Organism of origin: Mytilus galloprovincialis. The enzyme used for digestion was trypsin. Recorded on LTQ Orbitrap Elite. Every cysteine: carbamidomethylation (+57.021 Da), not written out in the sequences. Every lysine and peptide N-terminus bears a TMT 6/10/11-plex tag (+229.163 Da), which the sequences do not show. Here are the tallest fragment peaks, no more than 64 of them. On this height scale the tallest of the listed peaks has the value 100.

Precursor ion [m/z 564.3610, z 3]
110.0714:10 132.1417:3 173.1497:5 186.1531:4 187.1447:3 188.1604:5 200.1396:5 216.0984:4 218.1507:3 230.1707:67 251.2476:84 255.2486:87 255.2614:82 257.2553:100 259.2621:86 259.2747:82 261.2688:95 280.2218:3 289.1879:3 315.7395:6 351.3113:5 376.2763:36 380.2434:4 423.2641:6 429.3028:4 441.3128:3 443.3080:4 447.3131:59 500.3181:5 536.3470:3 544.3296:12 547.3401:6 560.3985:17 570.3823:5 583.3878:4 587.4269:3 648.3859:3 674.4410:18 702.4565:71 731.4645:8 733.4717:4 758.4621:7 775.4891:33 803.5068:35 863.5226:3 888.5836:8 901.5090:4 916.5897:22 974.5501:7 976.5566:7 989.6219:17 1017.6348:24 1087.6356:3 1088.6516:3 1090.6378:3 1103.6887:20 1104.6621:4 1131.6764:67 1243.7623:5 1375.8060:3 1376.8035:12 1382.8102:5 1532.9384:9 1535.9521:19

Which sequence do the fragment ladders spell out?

The precursor's neutral mass is 1690.061 Da, given m/z 564.3610 and charge 3+.

y-ion ladder, read starting at the C-terminus, from H2O plus a proton (19.018):
y1 376.2763: +357.2585 = K(+229.16)
y2 447.3131: +71.0368 = A
y3 560.3985: +113.0854 = L/I
y4 674.4410: +114.0425 = N
y5 775.4891: +101.0481 = T
y7 989.6219: +214.1328 = a gap, perhaps L/I + T
The gap from the last y ion to the whole peptide (MH+) is 701.45, which corresponds to a gap, perhaps D + K(+229.16), after taking off the terminal +229.16

b series, N-terminal end first, starting from the mass of a proton (1.007):
b1 587.4269: +586.4196 = K(+229.16) with the terminal +229.16
b2 702.4565: +115.0296 = D
b3 803.5068: +101.0503 = T
b4 916.5897: +113.0829 = L/I
b5 1017.6348: +101.0451 = T
b6 1131.6764: +114.0416 = N
MH+ less water exceeds the last b ion by 541.38, corresponding to a gap, not read here

Peptide: KDTLTNIAK | calculated mass: 1690.060 Da. Caveat: nothing in these steps tells L from I.

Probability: 99%
Ion assignments:
| m/z | ion |
|---|---|
| 702.4565 | b2 |
| 230.1707 | whole tag |
| 1131.6764 | b6 |
| 447.3131 | y2 |
| 376.2763 | y1 |
| 803.5068 | b3 |
| 775.4891 | y5 |
| 1017.6348 | b5 |
| 916.5897 | b4 |
| 1103.6887 | a6 |
| 674.4410 | y4 |
| 989.6219 | y7 |
| 560.3985 | y3 |
| 758.4621 | y5-NH3 |
| 500.3181 | b5-H2O++ |
| 429.3028 | y2-H2O |
| 587.4269 | b1 |